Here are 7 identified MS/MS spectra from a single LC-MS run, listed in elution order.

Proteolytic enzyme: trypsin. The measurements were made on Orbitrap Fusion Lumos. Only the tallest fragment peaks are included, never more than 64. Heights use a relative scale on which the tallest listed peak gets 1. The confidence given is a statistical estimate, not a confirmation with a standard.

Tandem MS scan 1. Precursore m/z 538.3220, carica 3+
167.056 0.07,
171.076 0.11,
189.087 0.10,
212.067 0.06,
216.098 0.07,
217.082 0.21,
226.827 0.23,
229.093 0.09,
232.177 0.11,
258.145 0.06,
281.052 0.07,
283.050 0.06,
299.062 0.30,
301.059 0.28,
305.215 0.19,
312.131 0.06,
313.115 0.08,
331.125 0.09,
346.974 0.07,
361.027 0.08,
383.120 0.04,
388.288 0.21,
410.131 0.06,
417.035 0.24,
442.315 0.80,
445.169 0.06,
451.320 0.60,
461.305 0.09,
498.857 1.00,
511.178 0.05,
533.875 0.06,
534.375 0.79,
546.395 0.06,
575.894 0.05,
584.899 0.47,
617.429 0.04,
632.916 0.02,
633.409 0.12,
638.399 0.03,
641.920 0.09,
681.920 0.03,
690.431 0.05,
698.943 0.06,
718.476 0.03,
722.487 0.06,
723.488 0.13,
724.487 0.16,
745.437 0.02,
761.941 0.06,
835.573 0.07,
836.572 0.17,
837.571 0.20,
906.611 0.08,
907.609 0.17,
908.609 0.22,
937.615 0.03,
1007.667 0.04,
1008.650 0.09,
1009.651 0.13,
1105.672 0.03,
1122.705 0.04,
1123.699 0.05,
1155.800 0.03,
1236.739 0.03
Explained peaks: 451.320 -> y(1), 442.315 -> y(2)++, 498.857 -> y(3)++, 534.375 -> y(4)++, 584.899 -> y(5)++, 641.920 -> y(6)++, 698.943 -> y(7)++, 217.082 -> b(2), 331.125 -> b(3), 445.169 -> b(4), 575.894 -> y(5)-H2O++, 632.916 -> y(6)-H2O++, 633.409 -> y(6)-NH3++, 690.431 -> y(7)-NH3++, 313.115 -> b(3)-H2O, 189.087 -> a(2), 216.098 -> int(NT), 229.093 -> int(NN), 546.395 -> int(LK[+304.2071]), 617.429 -> int(ALK[+304.2071]), 718.476 -> int(TALK[+304.2071]), 305.215 -> whole tag
Suggested sequence: TDNNTALK[+304.2071]K[+304.2071]
P(correct): 99%
PTMs: a TMTpro tag on K8 and a TMTpro tag on K9
Chemical formula: C57[13C]14H123N15[15N]4O22
Bond coverage: 7 of 8
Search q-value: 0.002

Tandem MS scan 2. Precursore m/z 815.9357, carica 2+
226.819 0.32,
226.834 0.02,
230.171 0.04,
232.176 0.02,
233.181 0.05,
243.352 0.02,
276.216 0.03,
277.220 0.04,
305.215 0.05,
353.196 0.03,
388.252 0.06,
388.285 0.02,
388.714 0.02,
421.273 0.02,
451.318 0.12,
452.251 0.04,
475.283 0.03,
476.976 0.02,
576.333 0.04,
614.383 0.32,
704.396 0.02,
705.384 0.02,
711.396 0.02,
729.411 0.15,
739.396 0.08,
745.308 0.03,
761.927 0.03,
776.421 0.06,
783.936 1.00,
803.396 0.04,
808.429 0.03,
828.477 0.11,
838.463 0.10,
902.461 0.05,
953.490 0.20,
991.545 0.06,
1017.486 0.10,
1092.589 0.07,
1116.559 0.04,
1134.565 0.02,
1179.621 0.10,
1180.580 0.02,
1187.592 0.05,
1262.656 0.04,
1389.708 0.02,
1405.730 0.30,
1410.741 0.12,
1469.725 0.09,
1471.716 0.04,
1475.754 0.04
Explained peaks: 451.318 -> y(1), 614.383 -> y(2), 729.411 -> y(3), 828.477 -> y(4), 991.545 -> y(5), 1092.589 -> y(6), 1179.621 -> y(7), 452.251 -> b(1), 803.396 -> b(4), 902.461 -> b(5), 1017.486 -> b(6), 711.396 -> y(3)-H2O, 475.283 -> b(2)-CH4SO, 576.333 -> b(3)-CH4SO, 739.396 -> b(4)-CH4SO, 838.463 -> b(5)-CH4SO, 953.490 -> b(6)-CH4SO, 1116.559 -> b(7)-CH4SO, 783.936 -> parent-CH4SO++, 305.215 -> whole tag
Suggested sequence: [+304.2071]-M[+15.9949]STYVDYK[+304.2071]
P(correct): 99%
PTMs: a TMTpro tag on the N-terminus, oxidation on M1 and a TMTpro tag on K8
Chemical formula: C61[13C]14H117N11[15N]4O22S
Bond coverage: 7 of 7
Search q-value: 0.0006

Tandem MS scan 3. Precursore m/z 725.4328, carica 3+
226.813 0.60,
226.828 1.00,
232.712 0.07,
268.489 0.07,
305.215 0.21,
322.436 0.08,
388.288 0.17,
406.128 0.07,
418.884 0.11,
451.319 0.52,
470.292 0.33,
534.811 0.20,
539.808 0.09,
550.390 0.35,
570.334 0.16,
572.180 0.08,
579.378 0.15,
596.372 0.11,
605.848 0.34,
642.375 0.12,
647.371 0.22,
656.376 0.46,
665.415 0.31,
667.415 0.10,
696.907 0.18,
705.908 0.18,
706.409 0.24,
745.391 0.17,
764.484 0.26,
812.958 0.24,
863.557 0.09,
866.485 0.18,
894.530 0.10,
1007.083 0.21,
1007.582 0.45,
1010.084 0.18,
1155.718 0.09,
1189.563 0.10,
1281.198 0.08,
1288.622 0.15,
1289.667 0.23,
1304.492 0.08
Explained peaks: 451.319 -> y(1), 550.390 -> y(2), 665.415 -> y(3), 764.484 -> y(4), 863.557 -> y(5), 470.292 -> b(3)++, 534.811 -> b(4)++, 570.334 -> b(5)++, 605.848 -> b(6)++, 656.376 -> b(7)++, 705.908 -> b(8)++, 812.958 -> b(10)++, 647.371 -> b(7)-H2O++, 696.907 -> b(8)-H2O++, 305.215 -> whole tag, 706.409 -> b(8)++ isotope
Suggested sequence: [+304.2071]-K[+304.2071]SDEAATVVDVK[+304.2071]
P(correct): 99%
PTMs: a TMTpro tag on the N-terminus, a TMTpro tag on K1 and a TMTpro tag on K12
Chemical formula: C77[13C]21H167N17[15N]6O30
Bond coverage: 9 of 11
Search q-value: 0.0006

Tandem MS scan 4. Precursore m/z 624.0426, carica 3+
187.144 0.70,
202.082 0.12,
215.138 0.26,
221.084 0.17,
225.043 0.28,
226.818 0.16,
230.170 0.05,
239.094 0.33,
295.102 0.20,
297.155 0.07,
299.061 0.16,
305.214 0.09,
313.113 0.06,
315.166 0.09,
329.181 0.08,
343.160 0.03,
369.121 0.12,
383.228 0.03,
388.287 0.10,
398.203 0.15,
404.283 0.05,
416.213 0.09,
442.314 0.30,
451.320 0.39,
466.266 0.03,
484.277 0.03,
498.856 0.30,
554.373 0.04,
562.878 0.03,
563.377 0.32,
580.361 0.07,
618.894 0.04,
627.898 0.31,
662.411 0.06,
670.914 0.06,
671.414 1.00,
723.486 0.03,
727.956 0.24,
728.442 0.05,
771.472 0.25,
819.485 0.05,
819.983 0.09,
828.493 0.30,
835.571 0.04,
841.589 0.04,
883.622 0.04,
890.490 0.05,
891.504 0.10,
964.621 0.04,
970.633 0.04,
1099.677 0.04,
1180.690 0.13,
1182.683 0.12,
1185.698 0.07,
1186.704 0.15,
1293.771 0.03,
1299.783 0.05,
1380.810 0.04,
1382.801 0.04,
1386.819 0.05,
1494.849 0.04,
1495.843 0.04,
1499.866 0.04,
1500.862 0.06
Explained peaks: 451.320 -> y(1), 883.622 -> y(2), 442.314 -> y(2)++, 498.856 -> y(3)++, 563.377 -> y(4)++, 627.898 -> y(5)++, 671.414 -> y(6)++, 727.956 -> y(7)++, 771.472 -> y(8)++, 828.493 -> y(9)++, 215.138 -> b(2), 329.181 -> b(3), 416.213 -> b(4), 554.373 -> y(4)-H2O++, 618.894 -> y(5)-H2O++, 662.411 -> y(6)-H2O++, 819.485 -> y(9)-H2O++, 819.983 -> y(9)-NH3++, 398.203 -> b(4)-H2O, 187.144 -> a(2), 202.082 -> int(NS), 297.155 -> int(LNS-H2O), 315.166 -> int(LNS), 305.214 -> whole tag
Suggested sequence: TLNSLSEELK[+304.2071]K[+304.2071]
P(correct): 99%
PTMs: a TMTpro tag on K10 and a TMTpro tag on K11
Chemical formula: C70[13C]14H146N16[15N]4O26
Bond coverage: 9 of 10
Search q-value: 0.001

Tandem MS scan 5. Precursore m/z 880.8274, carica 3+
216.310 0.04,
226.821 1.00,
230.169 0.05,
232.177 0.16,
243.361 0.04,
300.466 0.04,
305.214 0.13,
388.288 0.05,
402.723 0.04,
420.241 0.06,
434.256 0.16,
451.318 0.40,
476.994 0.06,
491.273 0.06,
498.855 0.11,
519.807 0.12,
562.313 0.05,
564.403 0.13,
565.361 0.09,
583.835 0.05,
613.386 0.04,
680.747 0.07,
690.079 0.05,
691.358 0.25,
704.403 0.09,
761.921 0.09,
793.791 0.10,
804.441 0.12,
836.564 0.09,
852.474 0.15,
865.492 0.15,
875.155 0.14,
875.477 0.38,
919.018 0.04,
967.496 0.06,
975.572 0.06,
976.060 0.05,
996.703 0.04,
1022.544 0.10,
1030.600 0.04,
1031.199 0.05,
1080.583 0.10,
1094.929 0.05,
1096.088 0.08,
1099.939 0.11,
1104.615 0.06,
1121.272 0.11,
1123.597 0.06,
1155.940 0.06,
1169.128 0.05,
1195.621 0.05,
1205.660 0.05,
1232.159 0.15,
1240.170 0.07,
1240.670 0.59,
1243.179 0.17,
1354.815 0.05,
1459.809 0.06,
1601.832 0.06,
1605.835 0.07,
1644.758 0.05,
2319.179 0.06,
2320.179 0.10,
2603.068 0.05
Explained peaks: 451.318 -> y(1), 564.403 -> y(2), 996.703 -> y(3), 498.855 -> y(3)++, 613.386 -> y(5)++, 1354.815 -> y(6), 919.018 -> y(10)++, 434.256 -> b(1), 491.273 -> b(2), 562.313 -> b(3), 691.358 -> b(4), 804.441 -> b(5), 875.477 -> b(6), 1022.544 -> b(7), 1123.597 -> b(8), 1644.758 -> b(12), 875.155 -> parent-NH3+++, 305.214 -> whole tag
Suggested sequence: [+304.2071]-EGAELAFTYQ[+0.9840]NDK[+304.2071]LK[+304.2071]
P(correct): 85%
Lower-ranked matches: [+304.2071]-EGAELAFTYQN[+0.9840]DK[+304.2071]LK[+304.2071], probability 15%
PTMs: a TMTpro tag on the N-terminus, deamidation on Q10, a TMTpro tag on K13 and a TMTpro tag on K15
Chemical formula: C101[13C]21H193N21[15N]6O36
Bond coverage: 13 of 14
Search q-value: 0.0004

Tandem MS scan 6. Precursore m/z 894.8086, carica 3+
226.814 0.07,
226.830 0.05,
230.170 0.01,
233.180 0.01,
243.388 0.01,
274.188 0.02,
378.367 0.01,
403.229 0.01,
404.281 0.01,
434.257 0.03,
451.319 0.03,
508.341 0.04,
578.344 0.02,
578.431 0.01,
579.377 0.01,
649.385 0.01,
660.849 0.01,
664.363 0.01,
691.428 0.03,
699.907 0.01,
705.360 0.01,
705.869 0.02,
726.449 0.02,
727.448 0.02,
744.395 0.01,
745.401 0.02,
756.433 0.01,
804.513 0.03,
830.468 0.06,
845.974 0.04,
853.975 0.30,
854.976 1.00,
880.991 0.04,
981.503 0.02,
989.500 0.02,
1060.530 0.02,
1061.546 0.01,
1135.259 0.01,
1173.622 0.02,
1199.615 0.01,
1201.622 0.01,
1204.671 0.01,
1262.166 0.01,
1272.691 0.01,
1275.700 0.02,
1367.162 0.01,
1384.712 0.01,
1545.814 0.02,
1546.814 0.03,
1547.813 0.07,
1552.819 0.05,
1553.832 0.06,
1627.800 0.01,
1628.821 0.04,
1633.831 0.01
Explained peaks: 274.188 -> y(2), 403.229 -> y(3), 744.395 -> y(7), 989.500 -> y(10), 1060.530 -> y(11), 1173.622 -> y(12), 1272.691 -> y(13), 578.344 -> b(3), 691.428 -> b(4), 804.513 -> b(5), 745.401 -> y(7) isotope
Suggested sequence: [+304.2071]-TTALLTDM[+15.9949]NQVLASSAGNAVEVR with an M+1 precursor
P(correct): 90%
PTMs: a TMTpro tag on the N-terminus and oxidation on M8
Chemical formula: C106[13C]7H194N30[15N]2O40S
Bond coverage: 10 of 22
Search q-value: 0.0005

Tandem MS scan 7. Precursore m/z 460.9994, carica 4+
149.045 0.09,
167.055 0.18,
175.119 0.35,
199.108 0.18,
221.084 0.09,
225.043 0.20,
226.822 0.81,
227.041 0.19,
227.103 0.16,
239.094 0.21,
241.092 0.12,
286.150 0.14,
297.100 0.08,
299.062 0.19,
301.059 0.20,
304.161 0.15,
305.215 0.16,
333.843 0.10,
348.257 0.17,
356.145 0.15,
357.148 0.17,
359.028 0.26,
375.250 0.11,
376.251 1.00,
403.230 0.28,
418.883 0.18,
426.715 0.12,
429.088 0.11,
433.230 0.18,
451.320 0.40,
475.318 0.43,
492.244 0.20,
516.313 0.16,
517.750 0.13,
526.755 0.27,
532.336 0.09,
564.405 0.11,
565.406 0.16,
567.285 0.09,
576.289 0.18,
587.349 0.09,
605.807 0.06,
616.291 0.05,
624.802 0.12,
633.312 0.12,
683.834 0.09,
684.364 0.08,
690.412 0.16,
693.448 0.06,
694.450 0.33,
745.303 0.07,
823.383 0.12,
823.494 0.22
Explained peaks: 175.119 -> y(1), 304.161 -> y(2), 403.230 -> y(3), 516.313 -> y(4), 587.349 -> y(5), 526.755 -> y(9)++, 576.289 -> y(10)++, 633.312 -> y(11)++, 683.834 -> y(12)++, 376.251 -> b(1), 475.318 -> b(2), 690.412 -> b(4), 286.150 -> y(2)-H2O, 684.364 -> y(6)-NH3, 517.750 -> y(9)-H2O++, 567.285 -> y(10)-H2O++, 624.802 -> y(11)-NH3++, 348.257 -> a(1), 305.215 -> whole tag
Suggested sequence: [+304.2071]-AVTNVAELNALVER, carrying a calcium ion in place of two protons (+37.947 Da) at an undetermined site
P(correct): 90%